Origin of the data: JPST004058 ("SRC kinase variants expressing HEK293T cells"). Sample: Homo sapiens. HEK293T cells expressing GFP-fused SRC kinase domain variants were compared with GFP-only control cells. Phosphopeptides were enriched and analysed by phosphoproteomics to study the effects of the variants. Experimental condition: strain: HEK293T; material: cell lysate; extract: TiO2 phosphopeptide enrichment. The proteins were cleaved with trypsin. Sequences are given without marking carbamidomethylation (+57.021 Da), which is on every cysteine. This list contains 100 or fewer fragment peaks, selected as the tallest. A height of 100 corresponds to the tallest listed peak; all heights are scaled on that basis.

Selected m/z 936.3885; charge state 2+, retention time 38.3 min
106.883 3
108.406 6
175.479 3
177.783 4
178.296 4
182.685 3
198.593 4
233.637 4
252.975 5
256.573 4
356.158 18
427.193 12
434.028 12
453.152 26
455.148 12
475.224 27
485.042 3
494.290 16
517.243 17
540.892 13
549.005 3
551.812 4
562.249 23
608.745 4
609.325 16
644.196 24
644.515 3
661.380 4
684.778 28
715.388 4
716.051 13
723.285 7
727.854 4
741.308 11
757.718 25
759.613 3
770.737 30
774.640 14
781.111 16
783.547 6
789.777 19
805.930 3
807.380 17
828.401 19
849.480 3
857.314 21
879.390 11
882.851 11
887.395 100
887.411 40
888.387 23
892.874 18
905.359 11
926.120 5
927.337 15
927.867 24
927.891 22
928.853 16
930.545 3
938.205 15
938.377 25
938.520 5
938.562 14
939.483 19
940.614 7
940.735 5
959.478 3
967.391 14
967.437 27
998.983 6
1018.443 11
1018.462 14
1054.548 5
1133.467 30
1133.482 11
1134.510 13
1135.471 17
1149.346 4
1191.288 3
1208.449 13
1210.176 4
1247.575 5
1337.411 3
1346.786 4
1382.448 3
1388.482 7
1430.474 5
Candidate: SHDDGNIDLES[+79.9663]DSFLK [90%]
PTMs: phosphorylation on S11
Chemical formula: C75H115N20O34P
Matched intensity: 22%
Cleavages seen: 7 of 15
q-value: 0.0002
Order taken from the database: H2-D4, G5-I7, E10-S11, S13-K16
Peaks accounted for: 455.148 b4, 494.290 y4, 609.325 y5, 807.380 y7-H3PO4, 887.395 precursor-H3PO4++, 892.874 y15++, 905.359 y7, 927.867 precursor-NH3++, 967.391 b9, 1018.443 y8, 1133.482 y9